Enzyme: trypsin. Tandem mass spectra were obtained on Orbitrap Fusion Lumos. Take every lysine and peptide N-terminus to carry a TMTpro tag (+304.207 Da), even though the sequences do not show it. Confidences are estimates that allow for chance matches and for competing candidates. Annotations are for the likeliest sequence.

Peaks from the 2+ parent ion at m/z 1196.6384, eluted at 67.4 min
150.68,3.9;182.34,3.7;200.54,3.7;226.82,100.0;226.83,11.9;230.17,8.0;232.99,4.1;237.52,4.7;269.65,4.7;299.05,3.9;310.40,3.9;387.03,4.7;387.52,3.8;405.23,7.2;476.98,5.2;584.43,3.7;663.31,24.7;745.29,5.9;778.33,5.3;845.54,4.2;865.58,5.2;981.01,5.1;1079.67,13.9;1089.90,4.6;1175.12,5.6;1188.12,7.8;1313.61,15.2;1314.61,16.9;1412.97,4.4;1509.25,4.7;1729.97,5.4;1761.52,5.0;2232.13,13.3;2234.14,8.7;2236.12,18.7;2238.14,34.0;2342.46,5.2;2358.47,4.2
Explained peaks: 405.23 y(3) +VMR | 663.31 y(5) +EE | 778.33 y(6) +D | 1313.61 y(11) | 865.58 b(2) +QK | 1079.67 b(4) +VD | 1729.97 b(10) | 1188.12 precursor-NH3(2+) | 1314.61 y(11)+i
Suggested sequence: QKVDLSTFSDEEVMR, 90%
Modified residues: only the fixed ones
Molecular formula: C91[13C]14H172N22[15N]4O34S
Calculated monoisotopic mass: 2391.2601 Da
Precursor error: +0.9 ppm
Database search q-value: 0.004
Stretches of unproven order: Q1-K2, V3-D4, L5-S9, V13-R15